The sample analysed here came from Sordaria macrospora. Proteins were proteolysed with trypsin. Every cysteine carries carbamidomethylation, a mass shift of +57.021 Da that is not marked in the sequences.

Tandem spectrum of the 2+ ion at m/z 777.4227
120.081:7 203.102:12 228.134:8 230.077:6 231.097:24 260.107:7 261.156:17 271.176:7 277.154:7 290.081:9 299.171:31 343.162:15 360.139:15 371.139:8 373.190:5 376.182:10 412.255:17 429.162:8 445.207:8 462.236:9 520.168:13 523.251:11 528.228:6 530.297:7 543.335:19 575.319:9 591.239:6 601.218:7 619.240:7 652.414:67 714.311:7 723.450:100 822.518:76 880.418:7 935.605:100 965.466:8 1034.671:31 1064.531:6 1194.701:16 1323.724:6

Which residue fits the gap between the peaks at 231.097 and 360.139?
The observed gap, 129.042, agrees with the residue mass of glutamate (E), 129.043.

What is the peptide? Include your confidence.
TEECVLVAPLGIPR - very high, 99%

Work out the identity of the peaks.
a2 (203.102); b2 (231.097); int. CV (260.107); int. EC (290.081); b3 (360.139); int. CVL (373.190); b4 (520.168); a5 (591.239); b5 (619.240); y6 (652.414); b6-H2O (714.311); y7 (723.450); y8 (822.518); y9 (935.605); y10 (1034.671); y11 (1194.701)

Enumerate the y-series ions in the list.
y6, y7, y8, y9, y10 and y11.

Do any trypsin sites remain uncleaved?
Missed sites: 0.